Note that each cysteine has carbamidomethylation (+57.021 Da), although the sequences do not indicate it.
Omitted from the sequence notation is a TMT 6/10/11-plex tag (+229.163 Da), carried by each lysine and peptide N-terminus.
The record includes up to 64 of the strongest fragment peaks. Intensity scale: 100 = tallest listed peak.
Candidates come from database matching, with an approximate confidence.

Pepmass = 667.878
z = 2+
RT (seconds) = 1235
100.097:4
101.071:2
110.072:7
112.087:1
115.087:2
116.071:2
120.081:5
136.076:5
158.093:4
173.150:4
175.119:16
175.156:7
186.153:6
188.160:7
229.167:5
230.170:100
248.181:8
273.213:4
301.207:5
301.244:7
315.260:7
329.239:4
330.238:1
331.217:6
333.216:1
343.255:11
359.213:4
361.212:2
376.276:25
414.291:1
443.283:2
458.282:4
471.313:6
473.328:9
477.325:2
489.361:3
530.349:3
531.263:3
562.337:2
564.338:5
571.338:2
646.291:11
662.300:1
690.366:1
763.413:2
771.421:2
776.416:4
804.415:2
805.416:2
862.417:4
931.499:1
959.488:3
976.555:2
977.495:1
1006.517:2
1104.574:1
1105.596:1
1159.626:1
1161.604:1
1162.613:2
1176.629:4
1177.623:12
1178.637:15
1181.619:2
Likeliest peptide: EGDDVTLK
Probability: 95%
Modifications: only the fixed ones
Calculated monoisotopic mass: 1333.7495 Da
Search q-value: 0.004
Organism: Danio rerio
Precursor neutral mass: 1333.741 Da
Residues the ladder does not order: G2-D3, V5-T6
What each peak is: intact tag (230.170); a1 (331.217); b1 (359.213); y1 (376.276); y2 (489.361); b3 (531.263); b4 (646.291); a7 (931.499); b7 (959.488); y7 (976.555)

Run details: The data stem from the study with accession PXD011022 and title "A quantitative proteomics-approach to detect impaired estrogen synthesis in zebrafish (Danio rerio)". Derived from Danio rerio. Experimental condition: material: testis; time: 21 days exposure. Enzyme used for proteolysis: trypsin. The mass spectrometer was Q Exactive.